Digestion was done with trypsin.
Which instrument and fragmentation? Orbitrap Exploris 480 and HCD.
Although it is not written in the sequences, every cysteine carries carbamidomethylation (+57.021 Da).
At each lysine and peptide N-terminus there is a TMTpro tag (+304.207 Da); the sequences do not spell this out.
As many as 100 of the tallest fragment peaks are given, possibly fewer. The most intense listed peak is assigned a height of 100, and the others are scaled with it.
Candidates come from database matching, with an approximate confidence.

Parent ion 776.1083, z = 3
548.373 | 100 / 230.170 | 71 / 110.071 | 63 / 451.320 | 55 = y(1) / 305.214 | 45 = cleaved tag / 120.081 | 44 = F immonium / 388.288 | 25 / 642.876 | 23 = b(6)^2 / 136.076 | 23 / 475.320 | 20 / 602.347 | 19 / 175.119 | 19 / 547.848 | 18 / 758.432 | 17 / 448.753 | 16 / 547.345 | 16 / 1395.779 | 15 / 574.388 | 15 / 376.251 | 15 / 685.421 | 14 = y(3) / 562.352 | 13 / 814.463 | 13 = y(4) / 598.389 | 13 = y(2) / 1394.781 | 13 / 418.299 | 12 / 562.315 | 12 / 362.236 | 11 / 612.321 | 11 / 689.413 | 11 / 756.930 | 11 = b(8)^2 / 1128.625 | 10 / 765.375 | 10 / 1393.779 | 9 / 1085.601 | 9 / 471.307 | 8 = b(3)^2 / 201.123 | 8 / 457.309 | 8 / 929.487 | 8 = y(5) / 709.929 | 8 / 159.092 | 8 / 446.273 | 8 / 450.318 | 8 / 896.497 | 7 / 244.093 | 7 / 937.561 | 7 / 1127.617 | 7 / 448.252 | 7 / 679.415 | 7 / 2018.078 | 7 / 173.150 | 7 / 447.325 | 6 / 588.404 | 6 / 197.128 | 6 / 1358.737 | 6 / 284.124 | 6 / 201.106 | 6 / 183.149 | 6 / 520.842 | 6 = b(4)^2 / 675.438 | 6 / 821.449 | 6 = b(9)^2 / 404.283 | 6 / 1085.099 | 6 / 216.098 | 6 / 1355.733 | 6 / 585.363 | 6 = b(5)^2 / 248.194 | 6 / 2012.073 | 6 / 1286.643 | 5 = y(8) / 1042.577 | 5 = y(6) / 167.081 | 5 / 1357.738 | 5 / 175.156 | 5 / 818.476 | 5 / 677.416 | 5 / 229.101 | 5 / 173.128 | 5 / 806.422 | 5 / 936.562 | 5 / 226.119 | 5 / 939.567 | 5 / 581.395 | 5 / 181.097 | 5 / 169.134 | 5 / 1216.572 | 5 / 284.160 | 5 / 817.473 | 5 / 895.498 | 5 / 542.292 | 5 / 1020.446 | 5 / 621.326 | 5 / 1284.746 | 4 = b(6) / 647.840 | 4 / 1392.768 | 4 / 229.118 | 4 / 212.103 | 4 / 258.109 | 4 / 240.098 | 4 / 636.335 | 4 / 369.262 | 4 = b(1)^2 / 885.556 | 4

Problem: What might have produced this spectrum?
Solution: KGFVEDLDESFK (confident, 99%)

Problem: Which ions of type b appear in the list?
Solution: b1, b3, b4, b5, b6, b8 and b9.

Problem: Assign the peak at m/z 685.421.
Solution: That's y(3) at m/z 685.421, in other words the last 3 residues (SFK), charge 1+.